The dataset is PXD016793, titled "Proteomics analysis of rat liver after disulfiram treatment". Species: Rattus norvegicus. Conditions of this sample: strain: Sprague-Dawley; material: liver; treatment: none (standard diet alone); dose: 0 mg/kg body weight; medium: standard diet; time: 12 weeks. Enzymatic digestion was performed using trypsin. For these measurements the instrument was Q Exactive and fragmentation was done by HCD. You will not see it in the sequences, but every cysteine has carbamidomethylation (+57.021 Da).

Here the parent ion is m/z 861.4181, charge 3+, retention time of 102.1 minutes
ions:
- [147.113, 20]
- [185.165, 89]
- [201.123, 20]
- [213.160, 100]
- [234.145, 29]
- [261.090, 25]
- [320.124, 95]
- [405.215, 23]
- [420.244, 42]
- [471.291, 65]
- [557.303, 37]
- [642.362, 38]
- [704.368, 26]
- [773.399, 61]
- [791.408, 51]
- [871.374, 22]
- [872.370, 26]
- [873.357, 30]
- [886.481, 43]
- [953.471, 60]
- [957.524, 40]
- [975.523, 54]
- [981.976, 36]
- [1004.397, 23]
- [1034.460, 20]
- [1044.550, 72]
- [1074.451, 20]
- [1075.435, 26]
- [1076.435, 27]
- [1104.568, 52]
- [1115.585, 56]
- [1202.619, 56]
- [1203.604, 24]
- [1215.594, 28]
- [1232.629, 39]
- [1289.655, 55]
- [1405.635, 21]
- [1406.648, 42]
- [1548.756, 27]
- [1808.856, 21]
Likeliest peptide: VLMEM[+15.9949]GPPYSTQQELASFHSVSK 65%; else VLM[+15.9949]EMGPPYSTQQELASFHSVSK 30%
Source protein: Alanine aminotransferase 1 (Gpt, P25409)
Peak assignments (top candidate): 147.113 is y_1, 234.145 is y_2, 420.244 is y_4, 557.303 is y_5, 704.368 is y_6, 791.408 is y_7, 975.523 is y_9, 1104.568 is y_10, 1232.629 is y_11, 1548.756 is y_14, 1808.856 is y_16, 953.471 is y_17++, 981.976 is y_18++, 213.160 is b_2, 1034.460 is b_9, 773.399 is y_7-H2O, 957.524 is y_9-H2O, 1215.594 is y_11-NH3, 185.165 is a_2, 261.090 is internal ME